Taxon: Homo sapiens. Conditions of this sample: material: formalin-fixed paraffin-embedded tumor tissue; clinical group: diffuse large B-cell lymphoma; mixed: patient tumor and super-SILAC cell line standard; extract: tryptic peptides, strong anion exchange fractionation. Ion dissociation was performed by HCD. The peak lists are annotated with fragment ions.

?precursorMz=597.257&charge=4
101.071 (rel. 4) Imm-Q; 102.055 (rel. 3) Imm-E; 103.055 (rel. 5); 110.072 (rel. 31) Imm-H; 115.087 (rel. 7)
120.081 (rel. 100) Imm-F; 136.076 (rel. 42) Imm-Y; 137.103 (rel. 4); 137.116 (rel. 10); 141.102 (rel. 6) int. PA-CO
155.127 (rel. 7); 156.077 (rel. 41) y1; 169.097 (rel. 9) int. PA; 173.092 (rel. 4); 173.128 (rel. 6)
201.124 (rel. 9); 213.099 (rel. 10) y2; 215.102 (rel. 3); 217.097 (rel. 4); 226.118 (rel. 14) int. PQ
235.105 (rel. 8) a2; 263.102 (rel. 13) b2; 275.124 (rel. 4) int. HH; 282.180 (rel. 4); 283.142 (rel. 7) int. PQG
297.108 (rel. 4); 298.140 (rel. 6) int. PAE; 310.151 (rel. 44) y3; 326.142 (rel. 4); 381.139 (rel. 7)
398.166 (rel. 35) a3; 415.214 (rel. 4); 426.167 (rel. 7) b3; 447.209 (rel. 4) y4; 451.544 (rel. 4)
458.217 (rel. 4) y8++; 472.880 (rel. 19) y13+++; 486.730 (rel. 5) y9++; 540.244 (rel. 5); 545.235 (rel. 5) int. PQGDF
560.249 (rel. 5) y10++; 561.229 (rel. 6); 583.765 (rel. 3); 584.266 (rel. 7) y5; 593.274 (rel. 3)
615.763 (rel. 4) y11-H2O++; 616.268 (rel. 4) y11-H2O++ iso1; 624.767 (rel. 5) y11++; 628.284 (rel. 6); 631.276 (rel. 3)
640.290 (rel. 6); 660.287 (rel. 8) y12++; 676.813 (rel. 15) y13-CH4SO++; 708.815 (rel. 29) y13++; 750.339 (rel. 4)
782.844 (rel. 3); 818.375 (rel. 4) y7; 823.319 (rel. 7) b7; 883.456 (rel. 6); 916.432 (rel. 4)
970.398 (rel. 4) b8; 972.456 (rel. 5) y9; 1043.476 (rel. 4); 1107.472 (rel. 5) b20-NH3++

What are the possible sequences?
FDYPQGDFPAEM[Oxidation]GPPHHHPGH [0.99]

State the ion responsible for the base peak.
The ion observed at m/z 120.081 is Imm-F. It represents the immonium ion of phenylalanine.